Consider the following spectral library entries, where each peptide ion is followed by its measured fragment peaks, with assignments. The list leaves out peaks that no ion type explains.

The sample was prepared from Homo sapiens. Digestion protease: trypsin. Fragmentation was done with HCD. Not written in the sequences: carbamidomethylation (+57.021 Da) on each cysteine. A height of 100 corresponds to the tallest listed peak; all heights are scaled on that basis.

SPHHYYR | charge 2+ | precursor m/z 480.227
110.072: 44 "immonium H"; 157.097: 14 "a2"; 175.119: 5 "y1"; 185.092: 5 "b2"; 275.125: 5 "internal-HH"; 304.140: 17 "b3-18";
319.656: 31 "y4(2+)"; 322.151: 4 "b3"; 338.182: 4 "y2"; 388.185: 100 "y5(2+)"; 436.712: 11 "y6(2+)"; 471.227: 4 "p-18(2+)";
501.245: 26 "y3"; 638.305: 52 "y4"; 775.356: 15 "y5"
Match confidence: near certain

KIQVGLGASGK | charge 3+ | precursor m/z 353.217
129.102: 85 "y1-18"; 130.086: 34 "y1-17"; 147.113: 40 "y1"; 186.124: 9 "y2-18"; 187.107: 6 "y2-17"; 204.135: 42 "y2";
216.099: 6 "internal-GAS"; 228.134: 6 "internal-GLG"; 258.143: 7 "y6-17(2+)"; 285.157: 11 "internal-QVG"; 291.166: 66 "y3"; 362.203: 13 "y4";
370.243: 37 "b3"; 419.225: 100 "y5"; 526.335: 46 "b5"; 532.306: 8 "y6"; 589.333: 11 "y7"
Match confidence: near certain

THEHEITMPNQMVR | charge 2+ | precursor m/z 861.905
110.072: 8 "immonium H"; 175.119: 15 "y1"; 211.118: 2 "a2"; 221.103: 9 "b2-18"; 239.114: 73 "b2"; 249.099: 11 "internal-HE-18";
267.108: 25 "internal-HE"; 274.186: 2 "y2"; 340.160: 6 "a3"; 350.145: 11 "b3-18"; 362.180: 4 "internal-HEI-18"; 368.156: 62 "b3";
378.140: 5 "internal-EHE-18"; 380.192: 5 "internal-HEI"; 396.151: 15 "internal-EHE"; 405.227: 6 "y3"; 477.222: 11 "a4"; 481.239: 2 "internal-HEIT";
505.215: 20 "b4"; 509.236: 4 "internal-EHEI"; 516.256: 2 "y4-17"; 533.210: 2 "internal-HEHE"; 533.286: 2 "y4"; 570.270: 1 "internal-PNQMV";
606.260: 7 "a5"; 616.245: 6 "b5-18"; 634.257: 48 "b5"; 647.326: 2 "y5"; 659.798: 2 "b11(2+)"; 678.331: 29 "y11(2+)";
727.356: 6 "y6-17"; 729.333: 4 "b6-18"; 733.847: 7 "y12-18(2+)"; 742.852: 15 "y12(2+)"; 744.381: 89 "y6"; 747.340: 32 "b6";
811.382: 17 "y13(2+)"; 830.375: 18 "b7-18"; 848.390: 10 "b7"; 852.898: 19 "p-18(2+)"; 875.422: 37 "y7"; 959.437: 1 "y8-17";
961.413: 15 "b8-18"; 976.469: 100 "y8"; 979.427: 13 "b8"; 1071.534: 2 "y9-18"; 1089.554: 91 "y9"; 1200.576: 4 "y10-18";
1218.597: 68 "y10"; 1355.654: 78 "y11"; 1466.693: 5 "y12-18"; 1484.693: 34 "y12"; 1548.692: 5 "b13"
Match confidence: near certain

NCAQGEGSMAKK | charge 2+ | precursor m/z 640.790
101.071: 9 "immonium Q"; 129.102: 42 "y1-18"; 130.086: 12 "y1-17"; 133.043: 4 "immonium C(cam)"; 147.113: 24 "y1"; 247.085: 19 "a2";
258.055: 12 "b2-17"; 275.081: 100 "b2"; 275.207: 15 "y2"; 329.092: 9 "b3-17"; 346.118: 44 "b3"; 346.246: 9 "y3";
360.132: 4 "internal-CAQ"; 474.179: 3 "b4"; 477.284: 4 "y4"; 564.309: 4 "y5"; 583.765: 14 "y11(2+)"; 621.344: 22 "y6";
750.383: 9 "y7"; 807.403: 79 "y8"; 917.450: 10 "y9-18"; 918.437: 34 "y9-17"; 935.463: 39 "y9"; 988.488: 3 "y10-18";
1006.501: 79 "y10"
Match confidence: near certain

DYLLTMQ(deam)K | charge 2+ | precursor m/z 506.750
129.102: 5 "y1-18"; 130.086: 3 "y1-17"; 136.076: 17 "immonium Y"; 147.113: 6 "y1"; 197.129: 1 "internal-LT-18"; 199.181: 4 "internal-LL-28";
205.100: 3 "internal-TM-28"; 215.139: 2 "internal-LT"; 227.175: 3 "internal-LL"; 233.094: 9 "internal-TM"; 251.103: 100 "a2"; 258.145: 8 "y2-18";
261.088: 4 "b2-18"; 276.155: 10 "y2"; 279.098: 30 "b2"; 310.211: 3 "internal-LLT-18"; 328.169: 2 "internal-LTM-18"; 328.223: 4 "internal-LLT";
346.180: 2 "internal-LTM"; 362.139: 3 "internal-TMQ(deam)"; 392.182: 5 "b3"; 407.196: 12 "y3"; 475.222: 2 "internal-LTMQ(deam)"; 490.232: 2 "y4-18";
588.304: 1 "b5-18"; 603.318: 4 "y5-18"; 621.328: 33 "y5"; 716.400: 3 "y6-18"; 734.412: 38 "y6"
Match confidence: very likely